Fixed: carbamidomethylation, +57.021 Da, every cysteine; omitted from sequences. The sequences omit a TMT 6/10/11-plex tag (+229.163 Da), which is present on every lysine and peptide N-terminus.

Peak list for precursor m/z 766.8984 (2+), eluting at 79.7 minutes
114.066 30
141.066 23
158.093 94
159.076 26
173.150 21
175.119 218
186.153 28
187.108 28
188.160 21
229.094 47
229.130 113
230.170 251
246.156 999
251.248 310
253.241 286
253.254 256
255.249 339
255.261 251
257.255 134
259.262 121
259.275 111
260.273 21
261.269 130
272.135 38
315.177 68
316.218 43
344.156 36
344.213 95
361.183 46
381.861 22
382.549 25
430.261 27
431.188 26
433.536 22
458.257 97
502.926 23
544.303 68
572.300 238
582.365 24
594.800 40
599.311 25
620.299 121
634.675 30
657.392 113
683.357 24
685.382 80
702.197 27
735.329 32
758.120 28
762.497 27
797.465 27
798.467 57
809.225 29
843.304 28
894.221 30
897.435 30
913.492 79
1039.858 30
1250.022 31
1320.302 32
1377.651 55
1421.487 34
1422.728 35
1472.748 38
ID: NNNLIDTASN[+0.9840]AR
Probability: 99%
Mods: deamidation on N10
Monoisotopic mass: 1531.7793 Da
Precursor mass error: +1.9 ppm
Intensity explained: 50%
Bonds covered: 9 of 11
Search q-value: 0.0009
Taxon: Mytilus galloprovincialis
Peak labels: y2 (246.156), whole tag (230.170), b3 (572.300), y1 (175.119), y6 (620.299), a4 (657.392), y2-NH3 (229.130), b2 (458.257), b1 (344.213), y1-NH3 (158.093), b4 (685.382), b6 (913.492), a3 (544.303), b5 (798.467), int(NN) (229.094), y3 (361.183), a1 (316.218), y3-NH3 (344.156), y7 (735.329), a2 (430.261), int(AS) (159.076), y4-NH3 (431.188), int(AS-H2O) (141.066)

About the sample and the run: Sample species: Mytilus galloprovincialis. Sample details: material: oocytes; multiplexed conditions: seawater control, DMSO 1.5 M, ethylene glycol 1.5 M, each cryoprotectant with flash freezing or monitored slow freezing; fraction: 2. Cleaved with trypsin. Data acquired on LTQ Orbitrap Elite.